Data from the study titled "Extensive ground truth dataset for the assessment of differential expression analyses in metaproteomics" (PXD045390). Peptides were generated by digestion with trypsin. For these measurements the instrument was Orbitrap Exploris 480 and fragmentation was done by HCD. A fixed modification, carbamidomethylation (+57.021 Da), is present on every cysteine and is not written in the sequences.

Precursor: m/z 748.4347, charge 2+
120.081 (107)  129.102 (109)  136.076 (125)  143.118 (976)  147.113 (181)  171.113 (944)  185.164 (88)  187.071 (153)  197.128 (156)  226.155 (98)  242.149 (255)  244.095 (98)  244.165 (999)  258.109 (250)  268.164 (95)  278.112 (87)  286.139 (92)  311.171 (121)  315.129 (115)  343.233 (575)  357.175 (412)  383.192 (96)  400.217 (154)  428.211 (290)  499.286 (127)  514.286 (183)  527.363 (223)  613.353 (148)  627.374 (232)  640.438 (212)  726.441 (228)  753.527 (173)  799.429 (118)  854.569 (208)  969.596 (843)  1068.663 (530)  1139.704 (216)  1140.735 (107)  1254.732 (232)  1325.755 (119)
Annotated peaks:
129.102 → y1-H2O
143.118 → a2
147.113 → y1
171.113 → b2
187.071 → int(AD)
197.128 → int(VP)
226.155 → y2-H2O
242.149 → b3
244.165 → y2
258.109 → int(ADA)
286.139 → int(DAV)
343.233 → y3
357.175 → b4
400.217 → a5
428.211 → b5
640.438 → y6
753.527 → y7
854.569 → y8
969.596 → y9
1068.663 → y10
1139.704 → y11
1254.732 → y12
1325.755 → y13
Putative peptide: GLADAVDTLIAIVPK, 0.90
Modifications: none
Error: -7.3 ppm
Backbone bonds with an ion: 11 of 14
Precursor neutral mass: 1494.855 Da